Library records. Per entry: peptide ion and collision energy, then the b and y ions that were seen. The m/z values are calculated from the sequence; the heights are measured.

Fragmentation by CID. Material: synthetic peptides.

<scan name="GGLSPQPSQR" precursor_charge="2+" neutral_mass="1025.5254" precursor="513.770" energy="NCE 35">
<ms2>
  <peak peak_mz="175.119" abundance="20" label="y1"/>
  <peak peak_mz="228.134" abundance="60" label="b3"/>
  <peak peak_mz="303.178" abundance="10" label="y2"/>
  <peak peak_mz="315.166" abundance="370" label="b4"/>
  <peak peak_mz="356.690" abundance="589" label="y6(2+)"/>
  <peak peak_mz="390.210" abundance="20" label="y3"/>
  <peak peak_mz="400.206" abundance="490" label="y7(2+)"/>
  <peak peak_mz="412.219" abundance="20" label="b5"/>
  <peak peak_mz="456.749" abundance="130" label="y8(2+)"/>
  <peak peak_mz="487.262" abundance="529" label="y4"/>
  <peak peak_mz="540.278" abundance="220" label="b6"/>
  <peak peak_mz="615.321" abundance="50" label="y5"/>
  <peak peak_mz="712.374" abundance="999" label="y6"/>
  <peak peak_mz="799.406" abundance="120" label="y7"/>
  <peak peak_mz="852.421" abundance="20" label="b9"/>
</ms2>
</scan>

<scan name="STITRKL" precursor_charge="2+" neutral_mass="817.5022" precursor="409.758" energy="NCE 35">
<ms2>
  <peak peak_mz="132.102" abundance="40" label="y1"/>
  <peak peak_mz="189.087" abundance="330" label="b2"/>
  <peak peak_mz="259.176" abundance="20" label="y4(2+)"/>
  <peak peak_mz="260.197" abundance="60" label="y2"/>
  <peak peak_mz="302.171" abundance="30" label="b3"/>
  <peak peak_mz="315.719" abundance="999" label="y5(2+)"/>
  <peak peak_mz="344.211" abundance="140" label="b6(2+)"/>
  <peak peak_mz="366.242" abundance="340" label="y6(2+)"/>
  <peak peak_mz="403.219" abundance="160" label="b4"/>
  <peak peak_mz="416.298" abundance="130" label="y3"/>
  <peak peak_mz="517.346" abundance="939" label="y4"/>
  <peak peak_mz="559.320" abundance="110" label="b5"/>
  <peak peak_mz="630.430" abundance="859" label="y5"/>
  <peak peak_mz="687.415" abundance="150" label="b6"/>
  <peak peak_mz="731.477" abundance="10" label="y6"/>
</ms2>
</scan>

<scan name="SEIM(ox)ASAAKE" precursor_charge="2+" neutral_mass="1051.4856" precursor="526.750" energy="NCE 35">
<ms2>
  <peak peak_mz="217.082" abundance="360" label="b2"/>
  <peak peak_mz="253.134" abundance="20" label="y5(2+)"/>
  <peak peak_mz="276.155" abundance="480" label="y2"/>
  <peak peak_mz="288.653" abundance="10" label="y6(2+)"/>
  <peak peak_mz="330.166" abundance="150" label="b3"/>
  <peak peak_mz="347.193" abundance="190" label="y3"/>
  <peak peak_mz="418.230" abundance="999" label="y4"/>
  <peak peak_mz="453.223" abundance="230" label="b9(2+)"/>
  <peak peak_mz="477.201" abundance="240" label="b4"/>
  <peak peak_mz="483.234" abundance="30" label="y9(2+)"/>
  <peak peak_mz="505.262" abundance="330" label="y5"/>
  <peak peak_mz="548.238" abundance="140" label="b5"/>
  <peak peak_mz="576.299" abundance="370" label="y6"/>
  <peak peak_mz="635.271" abundance="130" label="b6"/>
  <peak peak_mz="706.308" abundance="120" label="b7"/>
  <peak peak_mz="723.334" abundance="450" label="y7"/>
  <peak peak_mz="777.345" abundance="619" label="b8"/>
  <peak peak_mz="836.418" abundance="579" label="y8"/>
  <peak peak_mz="905.440" abundance="300" label="b9"/>
</ms2>
</scan>

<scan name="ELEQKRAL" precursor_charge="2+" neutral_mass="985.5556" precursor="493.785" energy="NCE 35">
<ms2>
  <peak peak_mz="308.200" abundance="333" label="y5(2+)"/>
  <peak peak_mz="359.240" abundance="500" label="y3"/>
  <peak peak_mz="372.722" abundance="333" label="y6(2+)"/>
  <peak peak_mz="428.238" abundance="999" label="b7(2+)"/>
  <peak peak_mz="429.264" abundance="999" label="y7(2+)"/>
  <peak peak_mz="487.335" abundance="333" label="y4"/>
  <peak peak_mz="615.394" abundance="666" label="y5"/>
  <peak peak_mz="744.436" abundance="500" label="y6"/>
</ms2>
</scan>

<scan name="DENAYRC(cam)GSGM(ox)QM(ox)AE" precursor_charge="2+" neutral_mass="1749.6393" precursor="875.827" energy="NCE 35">
<ms2>
  <peak peak_mz="359.120" abundance="50" label="b3"/>
  <peak peak_mz="366.133" abundance="70" label="y3"/>
  <peak peak_mz="430.157" abundance="130" label="b4"/>
  <peak peak_mz="494.192" abundance="100" label="y4"/>
  <peak peak_mz="593.220" abundance="110" label="b5"/>
  <peak peak_mz="629.235" abundance="10" label="b11(2+)"/>
  <peak peak_mz="641.227" abundance="60" label="y5"/>
  <peak peak_mz="661.252" abundance="50" label="y11(2+)"/>
  <peak peak_mz="693.264" abundance="70" label="b12(2+)"/>
  <peak peak_mz="696.771" abundance="100" label="y12(2+)"/>
  <peak peak_mz="698.248" abundance="180" label="y6"/>
  <peak peak_mz="749.321" abundance="769" label="b6"/>
  <peak peak_mz="753.792" abundance="170" label="y13(2+)"/>
  <peak peak_mz="766.782" abundance="809" label="b13(2+)"/>
  <peak peak_mz="785.280" abundance="210" label="y7"/>
  <peak peak_mz="802.300" abundance="999" label="b14(2+)"/>
  <peak peak_mz="818.313" abundance="50" label="y14(2+)"/>
  <peak peak_mz="842.302" abundance="200" label="y8"/>
  <peak peak_mz="909.352" abundance="260" label="b7"/>
  <peak peak_mz="966.373" abundance="240" label="b8"/>
  <peak peak_mz="1002.333" abundance="470" label="y9"/>
  <peak peak_mz="1053.405" abundance="370" label="b9"/>
  <peak peak_mz="1110.427" abundance="100" label="b10"/>
  <peak peak_mz="1158.434" abundance="529" label="y10"/>
  <peak peak_mz="1257.462" abundance="300" label="b11"/>
  <peak peak_mz="1321.497" abundance="220" label="y11"/>
  <peak peak_mz="1385.521" abundance="170" label="b12"/>
  <peak peak_mz="1392.534" abundance="50" label="y12"/>
  <peak peak_mz="1532.556" abundance="10" label="b13"/>
</ms2>
</scan>

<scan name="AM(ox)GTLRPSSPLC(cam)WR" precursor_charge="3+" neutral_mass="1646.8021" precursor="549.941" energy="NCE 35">
<ms2>
  <peak peak_mz="219.080" abundance="40" label="b2"/>
  <peak peak_mz="366.187" abundance="100" label="y5(2+)"/>
  <peak peak_mz="377.149" abundance="10" label="b4"/>
  <peak peak_mz="459.229" abundance="30" label="b9(2+)"/>
  <peak peak_mz="490.233" abundance="10" label="b5"/>
  <peak peak_mz="501.745" abundance="30" label="y8(2+)"/>
  <peak peak_mz="521.229" abundance="110" label="y3"/>
  <peak peak_mz="564.298" abundance="30" label="b11(2+)"/>
  <peak peak_mz="579.795" abundance="40" label="y9(2+)"/>
  <peak peak_mz="634.313" abundance="10" label="y4"/>
  <peak peak_mz="636.338" abundance="80" label="y10(2+)"/>
  <peak peak_mz="646.334" abundance="10" label="b6"/>
  <peak peak_mz="686.861" abundance="60" label="y11(2+)"/>
  <peak peak_mz="715.372" abundance="999" label="y12(2+)"/>
  <peak peak_mz="731.366" abundance="40" label="y5"/>
  <peak peak_mz="788.890" abundance="20" label="y13(2+)"/>
  <peak peak_mz="818.398" abundance="20" label="y6"/>
  <peak peak_mz="917.451" abundance="10" label="b9"/>
</ms2>
</scan>

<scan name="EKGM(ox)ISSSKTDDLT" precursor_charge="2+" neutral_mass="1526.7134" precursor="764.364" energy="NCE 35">
<ms2>
  <peak peak_mz="258.145" abundance="43" label="b2"/>
  <peak peak_mz="348.177" abundance="43" label="y3"/>
  <peak peak_mz="462.202" abundance="65" label="b4"/>
  <peak peak_mz="463.203" abundance="22" label="y4"/>
  <peak peak_mz="477.225" abundance="87" label="y9(2+)"/>
  <peak peak_mz="533.266" abundance="43" label="b10(2+)"/>
  <peak peak_mz="564.251" abundance="87" label="y5"/>
  <peak peak_mz="575.286" abundance="152" label="b5"/>
  <peak peak_mz="590.779" abundance="326" label="b11(2+)"/>
  <peak peak_mz="607.284" abundance="174" label="y11(2+)"/>
  <peak peak_mz="648.293" abundance="869" label="b12(2+)"/>
  <peak peak_mz="662.318" abundance="109" label="b6"/>
  <peak peak_mz="692.346" abundance="174" label="y6"/>
  <peak peak_mz="699.843" abundance="239" label="y13(2+)"/>
  <peak peak_mz="704.835" abundance="999" label="b13(2+)"/>
  <peak peak_mz="749.350" abundance="65" label="b7"/>
  <peak peak_mz="779.378" abundance="109" label="y7"/>
  <peak peak_mz="836.382" abundance="65" label="b8"/>
  <peak peak_mz="866.410" abundance="239" label="y8"/>
  <peak peak_mz="953.442" abundance="565" label="y9"/>
  <peak peak_mz="964.477" abundance="109" label="b9"/>
  <peak peak_mz="1065.525" abundance="43" label="b10"/>
  <peak peak_mz="1066.526" abundance="195" label="y10"/>
  <peak peak_mz="1180.551" abundance="109" label="b11"/>
  <peak peak_mz="1213.562" abundance="43" label="y11"/>
  <peak peak_mz="1270.583" abundance="282" label="y12"/>
  <peak peak_mz="1295.578" abundance="87" label="b12"/>
</ms2>
</scan>

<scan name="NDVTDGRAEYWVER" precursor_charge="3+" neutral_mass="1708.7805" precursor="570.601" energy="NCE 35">
<ms2>
  <peak peak_mz="202.119" abundance="20" label="y3(2+)"/>
  <peak peak_mz="230.077" abundance="110" label="b2"/>
  <peak peak_mz="295.158" abundance="10" label="y4(2+)"/>
  <peak peak_mz="304.162" abundance="10" label="y2"/>
  <peak peak_mz="329.146" abundance="190" label="b3"/>
  <peak peak_mz="376.690" abundance="20" label="y5(2+)"/>
  <peak peak_mz="403.230" abundance="50" label="y3"/>
  <peak peak_mz="430.193" abundance="30" label="b4"/>
  <peak peak_mz="479.715" abundance="30" label="b9(2+)"/>
  <peak peak_mz="545.220" abundance="30" label="b5"/>
  <peak peak_mz="554.780" abundance="20" label="y8(2+)"/>
  <peak peak_mz="561.247" abundance="90" label="b10(2+)"/>
  <peak peak_mz="583.291" abundance="70" label="y9(2+)"/>
  <peak peak_mz="589.309" abundance="50" label="y4"/>
  <peak peak_mz="640.805" abundance="170" label="y10(2+)"/>
  <peak peak_mz="654.286" abundance="20" label="b11(2+)"/>
  <peak peak_mz="691.328" abundance="999" label="y11(2+)"/>
  <peak peak_mz="740.863" abundance="709" label="y12(2+)"/>
  <peak peak_mz="752.373" abundance="40" label="y5"/>
  <peak peak_mz="798.376" abundance="50" label="y13(2+)"/>
</ms2>
</scan>

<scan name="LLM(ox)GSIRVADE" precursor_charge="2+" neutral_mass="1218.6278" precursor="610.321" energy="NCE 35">
<ms2>
  <peak peak_mz="227.175" abundance="80" label="b2"/>
  <peak peak_mz="263.087" abundance="160" label="y2"/>
  <peak peak_mz="295.151" abundance="60" label="y5(2+)"/>
  <peak peak_mz="334.124" abundance="50" label="y3"/>
  <peak peak_mz="351.693" abundance="40" label="y6(2+)"/>
  <peak peak_mz="374.211" abundance="100" label="b3"/>
  <peak peak_mz="394.228" abundance="10" label="b7(2+)"/>
  <peak peak_mz="395.209" abundance="20" label="y7(2+)"/>
  <peak peak_mz="423.719" abundance="100" label="y8(2+)"/>
  <peak peak_mz="431.232" abundance="60" label="b4"/>
  <peak peak_mz="433.193" abundance="70" label="y4"/>
  <peak peak_mz="443.763" abundance="80" label="b8(2+)"/>
  <peak peak_mz="479.281" abundance="200" label="b9(2+)"/>
  <peak peak_mz="497.237" abundance="579" label="y9(2+)"/>
  <peak peak_mz="518.264" abundance="230" label="b5"/>
  <peak peak_mz="536.795" abundance="999" label="b10(2+)"/>
  <peak peak_mz="553.779" abundance="290" label="y10(2+)"/>
  <peak peak_mz="589.294" abundance="350" label="y5"/>
  <peak peak_mz="631.348" abundance="70" label="b6"/>
  <peak peak_mz="702.378" abundance="290" label="y6"/>
  <peak peak_mz="787.449" abundance="280" label="b7"/>
  <peak peak_mz="789.410" abundance="160" label="y7"/>
  <peak peak_mz="846.432" abundance="549" label="y8"/>
  <peak peak_mz="886.518" abundance="150" label="b8"/>
  <peak peak_mz="957.555" abundance="310" label="b9"/>
  <peak peak_mz="993.467" abundance="400" label="y9"/>
  <peak peak_mz="1072.582" abundance="160" label="b10"/>
  <peak peak_mz="1106.551" abundance="20" label="y10"/>
</ms2>
</scan>

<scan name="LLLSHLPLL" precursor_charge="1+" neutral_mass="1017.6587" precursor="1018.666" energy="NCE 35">
<ms2>
  <peak peak_mz="564.350" abundance="260" label="b5"/>
  <peak peak_mz="592.382" abundance="30" label="y5"/>
  <peak peak_mz="677.434" abundance="999" label="b6"/>
  <peak peak_mz="679.414" abundance="20" label="y6"/>
  <peak peak_mz="774.487" abundance="20" label="b7"/>
  <peak peak_mz="792.498" abundance="20" label="y7"/>
  <peak peak_mz="887.571" abundance="130" label="b8"/>
  <peak peak_mz="905.582" abundance="10" label="y8"/>
</ms2>
</scan>

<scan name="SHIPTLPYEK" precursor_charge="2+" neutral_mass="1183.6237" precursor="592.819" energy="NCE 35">
<ms2>
  <peak peak_mz="225.098" abundance="260" label="b2"/>
  <peak peak_mz="338.182" abundance="500" label="b3"/>
  <peak peak_mz="536.271" abundance="50" label="y4"/>
  <peak peak_mz="649.356" abundance="30" label="y5"/>
  <peak peak_mz="847.456" abundance="999" label="y7"/>
  <peak peak_mz="960.540" abundance="180" label="y8"/>
  <peak peak_mz="1038.526" abundance="20" label="b9"/>
</ms2>
</scan>

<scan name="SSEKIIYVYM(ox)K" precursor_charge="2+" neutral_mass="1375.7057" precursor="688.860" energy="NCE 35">
<ms2>
  <peak peak_mz="294.148" abundance="100" label="y2"/>
  <peak peak_mz="304.114" abundance="50" label="b3"/>
  <peak peak_mz="432.209" abundance="170" label="b4"/>
  <peak peak_mz="457.212" abundance="330" label="y3"/>
  <peak peak_mz="460.758" abundance="10" label="b8(2+)"/>
  <peak peak_mz="537.307" abundance="200" label="y8(2+)"/>
  <peak peak_mz="542.290" abundance="30" label="b9(2+)"/>
  <peak peak_mz="545.293" abundance="599" label="b5"/>
  <peak peak_mz="556.280" abundance="230" label="y4"/>
  <peak peak_mz="601.828" abundance="120" label="y9(2+)"/>
  <peak peak_mz="615.807" abundance="20" label="b10(2+)"/>
  <peak peak_mz="645.344" abundance="70" label="y10(2+)"/>
  <peak peak_mz="658.377" abundance="559" label="b6"/>
  <peak peak_mz="719.343" abundance="709" label="y5"/>
  <peak peak_mz="821.440" abundance="180" label="b7"/>
  <peak peak_mz="832.427" abundance="999" label="y6"/>
  <peak peak_mz="920.509" abundance="370" label="b8"/>
  <peak peak_mz="945.511" abundance="689" label="y7"/>
  <peak peak_mz="1073.606" abundance="90" label="y8"/>
  <peak peak_mz="1083.572" abundance="140" label="b9"/>
  <peak peak_mz="1202.649" abundance="20" label="y9"/>
  <peak peak_mz="1230.608" abundance="100" label="b10"/>
</ms2>
</scan>

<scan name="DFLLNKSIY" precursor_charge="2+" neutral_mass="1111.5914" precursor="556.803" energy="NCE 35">
<ms2>
  <peak peak_mz="182.081" abundance="440" label="y1"/>
  <peak peak_mz="263.103" abundance="170" label="b2"/>
  <peak peak_mz="295.165" abundance="70" label="y2"/>
  <peak peak_mz="376.187" abundance="190" label="b3"/>
  <peak peak_mz="382.197" abundance="20" label="y3"/>
  <peak peak_mz="409.724" abundance="20" label="b7(2+)"/>
  <peak peak_mz="425.755" abundance="30" label="y7(2+)"/>
  <peak peak_mz="466.266" abundance="200" label="b8(2+)"/>
  <peak peak_mz="489.271" abundance="120" label="b4"/>
  <peak peak_mz="510.292" abundance="30" label="y4"/>
  <peak peak_mz="603.314" abundance="20" label="b5"/>
  <peak peak_mz="624.335" abundance="220" label="y5"/>
  <peak peak_mz="731.409" abundance="20" label="b6"/>
  <peak peak_mz="737.419" abundance="260" label="y6"/>
  <peak peak_mz="818.441" abundance="140" label="b7"/>
  <peak peak_mz="850.503" abundance="160" label="y7"/>
  <peak peak_mz="931.525" abundance="999" label="b8"/>
</ms2>
</scan>